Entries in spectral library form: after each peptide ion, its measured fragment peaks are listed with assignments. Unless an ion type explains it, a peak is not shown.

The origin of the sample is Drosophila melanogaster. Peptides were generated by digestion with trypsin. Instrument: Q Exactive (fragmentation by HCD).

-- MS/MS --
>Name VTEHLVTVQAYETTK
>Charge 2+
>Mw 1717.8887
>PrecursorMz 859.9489
m/z (Th)|abundance|Annotation
1139.5892|999|y10
580.3082|966|b5
110.0714|955|H immonium
467.2249|787|b4
1040.5234|760|y9
147.1124|589|y1
129.1021|581|y1-H2O
1252.6766|543|y11
349.2073|513|y3
136.0755|506|Y immonium
552.3130|500|a5
439.2254|468|a4
267.1085|440|int EH
679.3769|426|b6
251.1496|415|int HL
248.1598|343|y2
641.3134|326|y5
712.3484|309|y6
101.0712|293|Q immonium
130.0862|286|y1-NH3
695.3732|281|y12^2
840.4061|279|y7
939.4755|274|y8
478.2497|272|y4
368.1558|268|int TEH
380.1917|245|int EHL
481.2386|227|int TEHL
183.1120|196|b2-H2O
762.4161|186|b7-H2O
1007.5506|185|b9
1078.5833|178|b10
223.1543|174|int HL-CO
249.0982|172|int EH-H2O
780.4288|159|b7
173.1279|155|a2
400.2198|147|int TVQA
228.1331|142|int VQ
562.2986|140|b5-H2O
201.1229|134|b2
460.2416|133|y4-H2O
449.2104|131|b4-H2O
Probability: 0.99

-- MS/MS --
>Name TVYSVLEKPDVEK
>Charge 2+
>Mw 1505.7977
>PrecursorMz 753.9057
m/z (Th)|abundance|Annotation
173.1280|999|a2
136.0754|644|Y immonium
201.1228|565|b2
587.3022|503|y5
129.1020|442|y1-H2O
957.5306|304|y8
147.1124|209|y1
844.4395|205|y7
1306.6846|192|y11
1143.6251|190|y10
715.3983|185|y6
653.8473|182|y11^2
332.1599|161|int VYS-H2O
433.2072|161|b4-H2O
251.1017|136|int YS
130.0861|123|y1-NH3
258.1442|122|y2-H2O
569.2916|119|y5-H2O
215.1378|103|int LE-CO
312.1543|102|int PDV
364.1855|98|b3
1056.5948|96|y9
375.2213|81|y3
243.1325|78|int LE
532.2736|74|b5-H2O
223.1071|70|int YS-CO
572.3160|70|y10^2
276.1559|69|y2
213.0869|69|int PD
102.0552|65|E immonium
441.1958|64|int PDVE
159.1125|59|int SV-CO
479.2701|58|y8^2
451.2221|56|b4
187.1072|54|int SV
350.1705|54|int VYS
233.0920|53|int YS-H2O
Probability: 0.99

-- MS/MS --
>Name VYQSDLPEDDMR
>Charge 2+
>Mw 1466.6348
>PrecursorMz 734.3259
m/z (Th)|abundance|Annotation
136.0757|999|Y immonium
762.3082|873|y6
306.1594|611|y2
235.1440|486|a2
1077.4515|444|y9
875.3919|422|y7
101.0713|417|Q immonium
175.1190|282|y1
342.1297|200|int PED
421.1864|165|y3
990.4186|163|y8
263.1389|151|b2
1188.4824|140|y10-NH3
594.2535|110|y10-H2O^2
391.1981|107|b3
1205.5078|104|y10
313.1145|97|int QSD-H2O
381.6579|91|y6^2
331.1236|85|int QSD
Probability: 0.99

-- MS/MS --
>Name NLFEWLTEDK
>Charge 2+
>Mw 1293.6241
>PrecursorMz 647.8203
m/z (Th)|abundance|Annotation
200.1393|999|a2
120.0810|828|F immonium
492.2297|316|y4
1067.5048|260|y8
228.1342|247|b2
791.3927|218|y6
159.0916|202|W immonium
920.4362|164|y7
262.1400|158|y2
129.1024|154|y1-H2O
375.2029|142|b3
605.3146|140|y5
147.1129|109|y1
277.1183|101|int FE
463.1962|97|int FEW
373.1714|83|y3-H2O
391.1820|73|y3
249.1235|62|int FE-CO
902.4269|58|y7-H2O
130.0865|57|y1-NH3
233.1647|56|int LF-CO
102.0554|56|E immonium
215.1391|44|int LT
316.1288|42|int EW
187.1439|41|int LT-CO
272.1759|40|int WL-CO
587.3019|40|y5-H2O
346.1240|38|int TED
357.1901|33|b3-H2O
261.1604|29|int LF
300.1686|29|int WL
288.1332|28|int EW-CO
474.2203|28|y4-H2O
211.1078|27|b2-NH3
Probability: 0.99